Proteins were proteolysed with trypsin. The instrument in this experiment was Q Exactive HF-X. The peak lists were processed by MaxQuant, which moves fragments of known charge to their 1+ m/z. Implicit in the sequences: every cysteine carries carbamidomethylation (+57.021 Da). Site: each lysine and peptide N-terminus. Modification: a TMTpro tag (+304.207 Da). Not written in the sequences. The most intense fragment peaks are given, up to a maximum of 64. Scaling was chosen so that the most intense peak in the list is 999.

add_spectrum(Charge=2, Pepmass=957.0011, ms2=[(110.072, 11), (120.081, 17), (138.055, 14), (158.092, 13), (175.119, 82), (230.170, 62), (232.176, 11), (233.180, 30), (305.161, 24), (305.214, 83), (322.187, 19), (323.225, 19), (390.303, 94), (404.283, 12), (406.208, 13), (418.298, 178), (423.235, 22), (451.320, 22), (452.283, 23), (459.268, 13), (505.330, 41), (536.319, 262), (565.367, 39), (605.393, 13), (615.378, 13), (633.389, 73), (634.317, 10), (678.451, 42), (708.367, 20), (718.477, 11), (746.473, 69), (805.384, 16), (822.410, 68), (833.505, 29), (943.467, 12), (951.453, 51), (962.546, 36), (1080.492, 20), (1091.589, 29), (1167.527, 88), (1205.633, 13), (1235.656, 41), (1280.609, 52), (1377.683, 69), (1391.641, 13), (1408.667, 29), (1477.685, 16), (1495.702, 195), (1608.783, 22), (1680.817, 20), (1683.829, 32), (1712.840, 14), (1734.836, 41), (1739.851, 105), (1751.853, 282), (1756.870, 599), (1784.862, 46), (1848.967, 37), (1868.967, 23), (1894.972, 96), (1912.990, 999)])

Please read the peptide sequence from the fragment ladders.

Precursor (2+) at m/z 957.0011: neutral mass 1911.988 Da.

y series, read from the C-terminus, beginning at water plus a proton (19.018):
y1 175.119: +156.101 = R
y2 322.187: +147.068 = F
y3 423.235: +101.048 = T
y4 536.319: +113.084 = L/I
y6 708.367: +172.048 = tentatively D + G, order unknown
y7 822.410: +114.043 = N
y8 951.453: +129.043 = E
y9 1080.492: +129.039 = E
y10 1167.527: +87.035 = S
y11 1280.609: +113.082 = L/I
y12 1408.667: +128.058 = Q
y13 1495.702: +87.035 = S
The whole peptide (MH+) lies 417.29 above the last y ion, matching L/I with the terminal +304.21

We read the b series from the N-terminus, starting from a proton (1.007):
b1 418.298: +417.291 = L/I with the terminal +304.21
b2 505.330: +87.032 = S
b3 633.389: +128.059 = Q
b4 746.473: +113.084 = L/I
b5 833.505: +87.032 = S
b6 962.546: +129.041 = E
b7 1091.589: +129.043 = E
b8 1205.633: +114.044 = N
b10 1377.683: +172.050 = tentatively D + G, order unknown

These singly charged ions give only part of the sequence: LSQLSEEN[172.050]LTFR. Leu and Ile weigh the same, so both are written L.

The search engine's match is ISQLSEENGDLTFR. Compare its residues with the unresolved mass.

172.050 = GD (calculated 172.048)
Peptide mass: 1911.986 Da (calculated).

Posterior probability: 0.99
Peak assignments: immonium F = 120.081, y1-NH3 = 158.092, y1 = 175.119, y2-NH3 = 305.161, tag ion = 305.214, y2 = 322.187, a1 = 390.303, y3-NH3 = 406.208, b1 = 418.298, y3 = 423.235, b2 = 505.330, y4 = 536.319, a3 = 605.393, b3-H2O = 615.378, b3 = 633.389, y5-NH3 = 634.317, y6 = 708.367, a4 = 718.477, b4 = 746.473, y7-NH3 = 805.384, y7 = 822.410, b5 = 833.505, y8 = 951.453, b6 = 962.546, y9 = 1080.492, b7 = 1091.589, y10 = 1167.527, b8 = 1205.633, y11 = 1280.609, b10 = 1377.683, y12-NH3 = 1391.641, y12 = 1408.667, y13-H2O = 1477.685, y13 = 1495.702, precursor = 1912.990